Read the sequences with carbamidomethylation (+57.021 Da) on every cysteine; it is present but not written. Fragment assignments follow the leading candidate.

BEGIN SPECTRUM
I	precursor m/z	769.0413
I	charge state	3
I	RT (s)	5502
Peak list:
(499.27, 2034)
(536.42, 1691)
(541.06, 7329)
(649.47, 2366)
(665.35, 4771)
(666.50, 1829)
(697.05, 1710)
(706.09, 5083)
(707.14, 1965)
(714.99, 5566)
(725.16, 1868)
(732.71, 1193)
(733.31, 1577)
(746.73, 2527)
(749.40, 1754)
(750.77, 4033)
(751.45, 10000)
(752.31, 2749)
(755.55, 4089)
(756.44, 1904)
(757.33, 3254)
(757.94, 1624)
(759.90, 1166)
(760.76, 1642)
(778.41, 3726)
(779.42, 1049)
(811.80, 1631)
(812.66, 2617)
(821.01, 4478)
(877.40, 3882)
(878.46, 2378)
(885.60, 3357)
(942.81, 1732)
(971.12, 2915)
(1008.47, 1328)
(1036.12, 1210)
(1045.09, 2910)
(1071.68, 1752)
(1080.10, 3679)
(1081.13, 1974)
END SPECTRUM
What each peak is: 536.42 -> y5 | 649.47 -> b13^2+ | 665.35 -> y6 | 666.50 -> y6 isotope | 714.99 -> b14^2+ | 755.55 -> b15-H2O^2+ | 778.41 -> y7 | 779.42 -> y7 isotope | 811.80 -> y15^2+ or b16-H2O^2+ | 821.01 -> b16^2+ | 877.40 -> y8 | 878.46 -> y8 isotope | 885.60 -> b17^2+ | 942.81 -> b18^2+ | 971.12 -> b19^2+ | 1008.47 -> y9 | 1080.10 -> b21^2+
Putative IDs:
#1 GNSHSSIVDGLETMVLENGFAK (confidence 0.90)
Elemental formula: C98H157N27O35S
Explained intensity: 44%
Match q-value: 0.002
Precursor neutral mass: 2304.102 Da

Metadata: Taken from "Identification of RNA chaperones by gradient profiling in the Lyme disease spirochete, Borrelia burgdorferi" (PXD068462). Sample organism: Borreliella burgdorferi. Conditions of this sample: run type: fraction series; strain: B31-5A4; material: cell lysate; medium: BSK-II medium; extract: glycerol gradient 10-40% fraction; fraction: fraction 4. The peptides result from digestion with trypsin. Acquisition details: instrument LTQ Orbitrap Velos, fragmentation CID. Fragment m/z values are accurate only to about 0.5.